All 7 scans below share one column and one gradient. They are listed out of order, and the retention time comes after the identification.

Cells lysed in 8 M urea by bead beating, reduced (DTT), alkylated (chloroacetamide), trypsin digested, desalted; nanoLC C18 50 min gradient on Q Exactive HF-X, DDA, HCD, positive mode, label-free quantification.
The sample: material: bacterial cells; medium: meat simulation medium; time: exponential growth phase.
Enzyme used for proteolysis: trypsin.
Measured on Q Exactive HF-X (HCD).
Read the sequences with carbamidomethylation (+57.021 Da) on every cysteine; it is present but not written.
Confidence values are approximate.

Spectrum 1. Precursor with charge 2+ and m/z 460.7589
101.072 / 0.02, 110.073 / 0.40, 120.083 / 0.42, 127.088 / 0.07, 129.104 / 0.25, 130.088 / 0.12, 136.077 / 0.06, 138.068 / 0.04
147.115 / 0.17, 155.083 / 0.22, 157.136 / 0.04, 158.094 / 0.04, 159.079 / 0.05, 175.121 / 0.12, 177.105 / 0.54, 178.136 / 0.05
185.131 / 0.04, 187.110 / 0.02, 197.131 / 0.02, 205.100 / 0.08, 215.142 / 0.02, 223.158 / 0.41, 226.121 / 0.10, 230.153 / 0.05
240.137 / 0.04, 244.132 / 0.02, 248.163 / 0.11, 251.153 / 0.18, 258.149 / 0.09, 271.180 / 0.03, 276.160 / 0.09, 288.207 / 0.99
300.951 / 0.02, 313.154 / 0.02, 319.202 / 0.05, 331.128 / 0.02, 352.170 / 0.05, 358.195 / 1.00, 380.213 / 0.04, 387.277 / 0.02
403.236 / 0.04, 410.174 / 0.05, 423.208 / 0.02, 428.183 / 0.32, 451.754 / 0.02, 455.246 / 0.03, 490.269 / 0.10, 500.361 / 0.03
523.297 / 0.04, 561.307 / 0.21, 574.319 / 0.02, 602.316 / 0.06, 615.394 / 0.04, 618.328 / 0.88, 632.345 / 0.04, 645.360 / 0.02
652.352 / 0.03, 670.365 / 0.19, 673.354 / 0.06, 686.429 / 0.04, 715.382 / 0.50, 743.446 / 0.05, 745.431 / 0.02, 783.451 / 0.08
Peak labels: immonium H = 110.073 | immonium F = 120.083 | y1-H2O = 129.104 | y1-NH3 = 130.088 | y1 = 147.115 | a2 = 223.158 | y2-H2O = 230.153 | y2 = 248.163 | b2 = 251.153 | y3 = 319.202 | int FGF = 352.170 | b3-H2O = 380.213 | int FGFA = 423.208 | precursor-H2O++ = 451.754 | b4 = 455.246 | y5 = 523.297 | a5 = 574.319 | b5 = 602.316 | a6 = 645.360 | y6-H2O = 652.352 | y6 = 670.365 | b6 = 673.354 | y7 = 783.451
Suggested sequence: HIFGFATK
Est. probability: 99%
RT: 39.0 min

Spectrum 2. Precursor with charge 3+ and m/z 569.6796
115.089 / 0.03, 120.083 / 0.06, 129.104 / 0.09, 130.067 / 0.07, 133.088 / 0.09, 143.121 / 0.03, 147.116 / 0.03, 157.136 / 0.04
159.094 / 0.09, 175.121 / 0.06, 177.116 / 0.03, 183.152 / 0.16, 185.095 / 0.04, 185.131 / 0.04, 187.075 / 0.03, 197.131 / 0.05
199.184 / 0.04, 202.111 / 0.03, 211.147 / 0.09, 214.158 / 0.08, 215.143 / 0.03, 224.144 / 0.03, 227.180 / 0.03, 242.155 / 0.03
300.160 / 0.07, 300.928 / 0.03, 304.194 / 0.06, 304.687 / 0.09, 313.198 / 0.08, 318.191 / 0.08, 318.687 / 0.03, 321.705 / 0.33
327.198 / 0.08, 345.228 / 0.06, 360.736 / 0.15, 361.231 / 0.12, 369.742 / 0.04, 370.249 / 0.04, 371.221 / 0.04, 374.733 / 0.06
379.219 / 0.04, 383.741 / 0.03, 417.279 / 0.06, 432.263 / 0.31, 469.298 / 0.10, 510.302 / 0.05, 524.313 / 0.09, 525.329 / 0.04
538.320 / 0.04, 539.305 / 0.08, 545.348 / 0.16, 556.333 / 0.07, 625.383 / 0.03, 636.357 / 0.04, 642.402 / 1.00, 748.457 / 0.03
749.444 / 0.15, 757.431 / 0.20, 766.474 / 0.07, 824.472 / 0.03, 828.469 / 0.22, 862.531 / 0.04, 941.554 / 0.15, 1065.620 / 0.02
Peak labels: int LA-CO = 157.136 | immonium W = 159.094 | y1 = 175.121 | b3-NH3++ = 177.116 | int PI-CO = 183.152 | int LA = 185.131 | int AD = 187.075 | int IL-CO = 199.184 | int PI = 211.147 | a2 = 214.158 | b2-H2O = 224.144 | int IL = 227.180 | b2 = 242.155 | int LAD = 300.160 | b5-H2O++ = 318.191 | b5-NH3++ = 318.687 | y6++ = 321.705 | b5++ = 327.198 | y3 = 345.228 | b3 = 370.249 | b6-H2O++ = 374.733 | y7++ = 379.219 | b6++ = 383.741 | y4 = 432.263 | int PILAD = 510.302 | b9-H2O++ = 524.313 | int IKWP = 525.329 | b4-H2O = 538.320 | b4-NH3 = 539.305 | y5 = 545.348 | b4 = 556.333 | b5-NH3 = 636.357 | y6 = 642.402 | b6-H2O = 748.457 | b6-NH3 = 749.444 | y7 = 757.431 | b6 = 766.474 | y8 = 828.469 | b7-NH3 = 862.531 | y9 = 941.554 | b9 = 1065.620
Suggested sequence: QIKWPILADPLSGLR
Est. probability: 99%
RT: 60.3 min

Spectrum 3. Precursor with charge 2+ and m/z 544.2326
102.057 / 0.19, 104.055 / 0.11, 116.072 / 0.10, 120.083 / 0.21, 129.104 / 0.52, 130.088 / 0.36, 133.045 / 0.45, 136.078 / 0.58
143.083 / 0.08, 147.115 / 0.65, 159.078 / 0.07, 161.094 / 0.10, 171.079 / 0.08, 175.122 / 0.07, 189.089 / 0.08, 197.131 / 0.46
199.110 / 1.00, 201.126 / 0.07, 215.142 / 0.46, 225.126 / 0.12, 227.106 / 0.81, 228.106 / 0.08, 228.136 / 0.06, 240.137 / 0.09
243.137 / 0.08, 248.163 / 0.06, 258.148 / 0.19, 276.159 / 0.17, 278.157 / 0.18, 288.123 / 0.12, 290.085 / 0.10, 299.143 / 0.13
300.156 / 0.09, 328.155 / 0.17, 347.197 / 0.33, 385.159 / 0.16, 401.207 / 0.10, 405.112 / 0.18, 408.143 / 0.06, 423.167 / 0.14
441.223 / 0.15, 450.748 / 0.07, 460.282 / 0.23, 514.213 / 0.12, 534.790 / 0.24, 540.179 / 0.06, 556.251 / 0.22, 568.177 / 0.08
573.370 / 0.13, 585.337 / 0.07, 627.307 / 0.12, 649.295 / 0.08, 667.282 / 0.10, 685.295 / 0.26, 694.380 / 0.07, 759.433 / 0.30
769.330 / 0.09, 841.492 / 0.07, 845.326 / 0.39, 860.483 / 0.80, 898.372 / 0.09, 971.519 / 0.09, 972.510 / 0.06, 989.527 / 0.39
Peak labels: a1 = 102.057 | immonium M = 104.055 | y1-H2O = 129.104 | y1-NH3 = 130.088 | immonium C(cam) = 133.045 | immonium Y = 136.078 | y1 = 147.115 | a2 = 215.142 | b2-H2O = 225.126 | b2 = 243.137 | y2 = 278.157 | b3-H2O = 385.159 | int CED = 405.112 | int EDY = 408.143 | y6++ = 423.167 | y3 = 441.223 | y4 = 556.251 | int CEDY = 568.177 | y5-H2O = 667.282 | y5 = 685.295 | y6 = 845.326
Suggested sequence: ELCEDYMK
Est. probability: 99%
RT: 35.5 min

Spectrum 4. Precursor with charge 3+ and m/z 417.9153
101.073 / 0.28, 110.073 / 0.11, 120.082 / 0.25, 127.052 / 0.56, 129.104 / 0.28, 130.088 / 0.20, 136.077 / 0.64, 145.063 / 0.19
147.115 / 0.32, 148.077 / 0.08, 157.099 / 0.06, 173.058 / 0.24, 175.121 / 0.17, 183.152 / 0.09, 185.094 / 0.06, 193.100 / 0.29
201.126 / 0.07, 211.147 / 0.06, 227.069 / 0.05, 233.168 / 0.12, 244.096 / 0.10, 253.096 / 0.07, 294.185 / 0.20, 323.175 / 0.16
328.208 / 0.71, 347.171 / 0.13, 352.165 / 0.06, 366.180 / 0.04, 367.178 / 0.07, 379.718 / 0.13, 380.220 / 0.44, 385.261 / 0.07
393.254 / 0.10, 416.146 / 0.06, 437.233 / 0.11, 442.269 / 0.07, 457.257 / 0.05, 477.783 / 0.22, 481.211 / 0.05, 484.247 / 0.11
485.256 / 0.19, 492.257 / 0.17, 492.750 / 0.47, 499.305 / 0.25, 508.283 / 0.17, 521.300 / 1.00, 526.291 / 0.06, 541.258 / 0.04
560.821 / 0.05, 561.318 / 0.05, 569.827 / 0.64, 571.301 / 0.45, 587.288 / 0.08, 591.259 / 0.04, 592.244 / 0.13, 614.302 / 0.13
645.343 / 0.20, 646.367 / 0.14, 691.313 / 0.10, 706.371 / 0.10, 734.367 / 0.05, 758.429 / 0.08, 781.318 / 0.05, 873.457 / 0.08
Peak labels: y1 = 175.121 | a2 = 183.152 | b2 = 211.147 | y5++ = 328.208 | y10+++ = 380.220 | y3 = 385.261 | y7++ = 442.269 | y8++ = 477.783 | int PSALD = 484.247 | y9++ = 521.300 | y10-H2O++ = 560.821 | y10-NH3++ = 561.318 | y10++ = 569.827
Suggested sequence: LPSALDNRPLR
Est. probability: 99%
RT: 37.0 min

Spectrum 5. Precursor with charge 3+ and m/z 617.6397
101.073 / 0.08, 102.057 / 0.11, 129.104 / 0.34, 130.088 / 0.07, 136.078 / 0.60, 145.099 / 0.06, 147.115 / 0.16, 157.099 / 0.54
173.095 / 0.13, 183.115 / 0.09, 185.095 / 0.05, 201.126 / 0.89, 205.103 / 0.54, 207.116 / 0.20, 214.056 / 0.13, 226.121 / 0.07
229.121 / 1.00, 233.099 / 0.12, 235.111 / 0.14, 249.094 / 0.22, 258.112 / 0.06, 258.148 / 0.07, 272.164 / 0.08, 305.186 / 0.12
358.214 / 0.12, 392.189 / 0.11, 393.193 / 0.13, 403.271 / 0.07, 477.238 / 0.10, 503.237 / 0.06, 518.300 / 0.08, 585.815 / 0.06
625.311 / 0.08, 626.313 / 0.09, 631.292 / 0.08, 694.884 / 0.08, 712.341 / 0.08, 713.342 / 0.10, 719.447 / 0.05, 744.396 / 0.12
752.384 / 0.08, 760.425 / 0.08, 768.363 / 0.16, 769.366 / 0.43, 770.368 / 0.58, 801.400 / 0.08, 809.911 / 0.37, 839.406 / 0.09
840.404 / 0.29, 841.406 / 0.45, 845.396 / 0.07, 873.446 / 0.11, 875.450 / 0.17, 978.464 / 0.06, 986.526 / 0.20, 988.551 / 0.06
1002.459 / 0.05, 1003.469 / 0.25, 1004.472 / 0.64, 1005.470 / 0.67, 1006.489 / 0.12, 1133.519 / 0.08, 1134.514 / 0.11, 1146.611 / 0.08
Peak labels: immonium Q = 101.073 | immonium E = 102.057 | y1-H2O = 129.104 | y1-NH3 = 130.088 | y1 = 147.115 | a2 = 205.103 | b2 = 233.099 | y2-NH3 = 258.148 | y3 = 403.271 | y4 = 518.300 | y12++ = 694.884 | y13++ = 752.384 | y6 = 760.425 | y14-NH3++ = 801.400 | y14++ = 809.911 | y7 = 875.450 | y8 = 988.551 | y10 = 1146.611
Suggested sequence: TMDDNKSALDELDKQK
Est. probability: 99%
Further peaks fit a co-eluting peptide: TM(ox)IELDGTPNK [z=2] - b2 = 249.094 | y3 = 358.214 | y7 = 744.396 | y8 = 873.446 | y9 = 986.526
RT: 35.1 min

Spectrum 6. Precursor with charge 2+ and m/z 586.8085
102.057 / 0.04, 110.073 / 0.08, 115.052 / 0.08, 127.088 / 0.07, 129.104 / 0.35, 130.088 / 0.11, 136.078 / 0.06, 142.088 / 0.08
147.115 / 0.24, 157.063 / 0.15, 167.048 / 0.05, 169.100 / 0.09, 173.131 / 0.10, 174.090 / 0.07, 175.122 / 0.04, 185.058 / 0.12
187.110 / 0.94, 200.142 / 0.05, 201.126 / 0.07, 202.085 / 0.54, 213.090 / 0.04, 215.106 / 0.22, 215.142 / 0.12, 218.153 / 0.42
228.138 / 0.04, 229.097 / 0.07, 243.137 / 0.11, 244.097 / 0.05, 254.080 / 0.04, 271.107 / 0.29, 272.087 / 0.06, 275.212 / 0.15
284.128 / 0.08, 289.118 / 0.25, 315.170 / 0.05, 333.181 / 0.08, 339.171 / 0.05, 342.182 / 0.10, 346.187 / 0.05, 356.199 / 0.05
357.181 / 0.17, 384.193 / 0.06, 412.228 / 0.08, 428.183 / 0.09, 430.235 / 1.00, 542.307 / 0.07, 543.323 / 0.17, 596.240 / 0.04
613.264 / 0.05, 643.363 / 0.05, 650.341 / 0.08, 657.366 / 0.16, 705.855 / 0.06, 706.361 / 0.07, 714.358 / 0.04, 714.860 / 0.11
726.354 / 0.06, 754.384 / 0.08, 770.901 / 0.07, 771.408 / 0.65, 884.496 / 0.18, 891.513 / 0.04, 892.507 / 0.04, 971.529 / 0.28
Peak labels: y1-H2O = 129.104 | y1-NH3 = 130.088 | y1 = 147.115 | a2 = 174.090 | b2-NH3 = 185.058 | y2-H2O = 200.142 | y2-NH3 = 201.126 | b2 = 202.085 | int PD = 213.090 | y2 = 218.153 | int LN = 228.138 | int NN = 229.097 | b3-H2O = 271.107 | int PDA = 284.128 | b3 = 289.118 | y3-H2O = 315.170 | y3 = 333.181 | int LNN = 342.182 | b4-H2O = 384.193 | y4-H2O = 412.228 | y4 = 430.235 | y5 = 543.323 | b6-NH3 = 613.264 | y6 = 657.366 | b7-NH3 = 726.354 | y7-NH3 = 754.384 | y7 = 771.408 | y8 = 884.496 | y9 = 971.529
Suggested sequence: SNSLNNLPDAK
Est. probability: 99%
RT: 34.0 min

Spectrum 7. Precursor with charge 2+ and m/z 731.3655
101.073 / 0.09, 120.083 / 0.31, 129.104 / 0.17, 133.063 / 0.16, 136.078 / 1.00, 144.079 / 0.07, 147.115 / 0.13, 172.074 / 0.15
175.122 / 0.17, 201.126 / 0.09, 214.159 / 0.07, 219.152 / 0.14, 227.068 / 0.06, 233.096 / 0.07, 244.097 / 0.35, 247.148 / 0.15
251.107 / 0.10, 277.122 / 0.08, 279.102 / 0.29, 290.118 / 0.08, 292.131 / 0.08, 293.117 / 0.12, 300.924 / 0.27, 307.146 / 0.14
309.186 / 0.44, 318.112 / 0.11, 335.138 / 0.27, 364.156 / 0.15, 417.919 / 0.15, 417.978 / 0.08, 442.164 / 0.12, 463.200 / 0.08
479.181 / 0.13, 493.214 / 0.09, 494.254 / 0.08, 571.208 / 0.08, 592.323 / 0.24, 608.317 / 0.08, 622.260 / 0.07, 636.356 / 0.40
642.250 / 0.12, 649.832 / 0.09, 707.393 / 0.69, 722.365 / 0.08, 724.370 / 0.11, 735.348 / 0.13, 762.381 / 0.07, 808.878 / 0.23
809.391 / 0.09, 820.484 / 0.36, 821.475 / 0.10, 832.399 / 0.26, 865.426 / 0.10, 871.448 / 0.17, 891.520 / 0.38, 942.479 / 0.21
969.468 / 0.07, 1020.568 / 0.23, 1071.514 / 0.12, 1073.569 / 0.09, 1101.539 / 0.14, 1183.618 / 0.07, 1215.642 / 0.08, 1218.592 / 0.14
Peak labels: immonium F = 120.083 | immonium Y = 136.078 | y1 = 175.122 | a2 = 251.107 | b2 = 279.102 | int YEA = 364.156 | b3 = 442.164 | int DYEA = 479.181 | b4 = 571.208 | y10++ = 592.323 | y5 = 636.356 | b5 = 642.250 | y11++ = 649.832 | y6 = 707.393 | precursor-H2O++ = 722.365 | y7 = 820.484 | y8 = 891.520 | y9 = 1020.568 | y10 = 1183.618
Suggested sequence: YDYEAIAGKFER
Est. probability: 99%
RT: 44.7 min